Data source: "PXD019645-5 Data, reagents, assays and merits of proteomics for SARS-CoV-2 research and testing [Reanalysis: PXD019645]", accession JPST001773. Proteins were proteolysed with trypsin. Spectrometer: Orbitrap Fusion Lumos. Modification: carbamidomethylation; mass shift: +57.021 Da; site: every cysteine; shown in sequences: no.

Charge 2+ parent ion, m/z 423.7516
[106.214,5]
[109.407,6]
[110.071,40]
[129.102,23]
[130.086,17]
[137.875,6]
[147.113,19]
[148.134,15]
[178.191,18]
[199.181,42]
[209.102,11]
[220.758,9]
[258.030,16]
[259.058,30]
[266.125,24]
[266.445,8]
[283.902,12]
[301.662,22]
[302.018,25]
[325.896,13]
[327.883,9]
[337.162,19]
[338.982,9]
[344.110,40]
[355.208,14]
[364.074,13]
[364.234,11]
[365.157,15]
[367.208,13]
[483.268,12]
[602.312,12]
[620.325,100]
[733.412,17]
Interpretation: IIHQAHK, 50% / ILHQAHK, 50%
Matched peaks for the leading candidate: 147.11 y1+; 355.21 y3+; 483.27 y4+; 620.33 y5+; 733.41 y6+; 367.21 y6++; 364.23 b3+; 129.10 y1-H2O+; 130.09 y1-NH3+; 199.18 a2+; 209.10 int AH; 266.13 int HQ; 337.16 int HQA; 110.07 imm. H